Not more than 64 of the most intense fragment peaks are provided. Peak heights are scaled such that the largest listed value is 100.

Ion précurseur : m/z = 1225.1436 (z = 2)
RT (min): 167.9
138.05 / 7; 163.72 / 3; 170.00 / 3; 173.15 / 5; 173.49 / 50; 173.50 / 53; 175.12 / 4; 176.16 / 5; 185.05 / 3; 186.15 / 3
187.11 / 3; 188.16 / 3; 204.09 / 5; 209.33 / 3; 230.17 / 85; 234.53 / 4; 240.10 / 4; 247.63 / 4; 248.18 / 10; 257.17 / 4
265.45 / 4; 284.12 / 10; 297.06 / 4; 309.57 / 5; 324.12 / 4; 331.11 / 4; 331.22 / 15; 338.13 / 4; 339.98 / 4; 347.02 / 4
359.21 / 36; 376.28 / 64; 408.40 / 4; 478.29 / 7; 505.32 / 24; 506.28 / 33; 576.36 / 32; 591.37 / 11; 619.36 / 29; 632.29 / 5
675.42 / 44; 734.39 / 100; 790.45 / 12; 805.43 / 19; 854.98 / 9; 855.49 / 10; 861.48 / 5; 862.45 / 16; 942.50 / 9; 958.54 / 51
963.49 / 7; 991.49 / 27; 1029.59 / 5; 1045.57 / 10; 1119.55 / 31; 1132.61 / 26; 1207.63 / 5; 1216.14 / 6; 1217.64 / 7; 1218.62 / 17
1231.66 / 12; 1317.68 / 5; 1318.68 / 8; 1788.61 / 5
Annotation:
m/z 187.11: VS internal
m/z 230.17: intact tag
m/z 284.12: PAD internal
m/z 331.22: a1
m/z 359.21: b1
m/z 376.28: y1
m/z 478.29: a2
m/z 505.32: y2
m/z 506.28: b2
m/z 576.36: y3
m/z 591.37: a3
m/z 619.36: b3
m/z 675.42: y4
m/z 734.39: b4
m/z 790.45: y5
m/z 805.43: b5
m/z 861.48: y6
m/z 862.45: b6
m/z 958.54: y7
m/z 963.49: y17-H2O(2+)
m/z 991.49: b7
m/z 1045.57: y8
m/z 1119.55: b8
m/z 1132.61: y9
m/z 1216.14: parent-H2O(2+)
m/z 1218.62: b9
m/z 1231.66: y10
m/z 1317.68: b10
Putative peptide: (tmt)-EFLDAGEQVVSSPADVAEK(tmt) (99%)
Modifications: a TMT 6/10/11-plex tag on the N-terminus and a TMT 6/10/11-plex tag on K19
Precursor error: -2.6 ppm
Protein match: 3-hydroxyisobutyrate dehydrogenase, mitochondrial (HIBADH, A0A0B8S072)
Position in protein: 77-95
Protein's organism: Sus scrofa
Measured neutral mass: 2448.273 Da
Residues whose order the peaks leave open: none

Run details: The biological material was derived from Sus scrofa domesticus. Sample conditions: strain: Large White; material: myocardial tissue. The enzyme used for digestion was trypsin. MS/MS on Orbitrap Fusion, fragmentation by HCD.